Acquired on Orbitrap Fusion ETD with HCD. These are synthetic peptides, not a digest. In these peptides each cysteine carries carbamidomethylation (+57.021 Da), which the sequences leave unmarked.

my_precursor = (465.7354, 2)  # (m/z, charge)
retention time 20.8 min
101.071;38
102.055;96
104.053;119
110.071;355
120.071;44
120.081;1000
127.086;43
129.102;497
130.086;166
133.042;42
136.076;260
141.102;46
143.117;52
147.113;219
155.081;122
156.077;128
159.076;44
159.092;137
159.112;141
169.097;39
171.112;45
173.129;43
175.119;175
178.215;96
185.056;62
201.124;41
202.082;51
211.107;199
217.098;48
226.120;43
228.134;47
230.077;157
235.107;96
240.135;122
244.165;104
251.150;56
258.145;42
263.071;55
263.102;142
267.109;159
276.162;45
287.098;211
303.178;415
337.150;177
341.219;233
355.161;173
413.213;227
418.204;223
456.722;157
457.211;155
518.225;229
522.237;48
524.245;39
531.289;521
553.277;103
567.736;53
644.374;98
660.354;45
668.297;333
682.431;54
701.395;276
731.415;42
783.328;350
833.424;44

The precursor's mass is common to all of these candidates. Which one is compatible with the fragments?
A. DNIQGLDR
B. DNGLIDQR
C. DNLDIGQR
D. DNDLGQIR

Option: B; peptide: DNGLIDQR. Matched b and y ions by option: 3 for A, 8 for B, 4 for C and 3 for D.

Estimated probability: 0.99
Fragment annotation: immonium Q 101.071; y(1) 175.119; a(2) 202.082; b(2) 230.077; b(3) 287.098; y(2) 303.178; y(3) 418.204; y(4) 531.289; y(5) 644.374; y(6) 701.395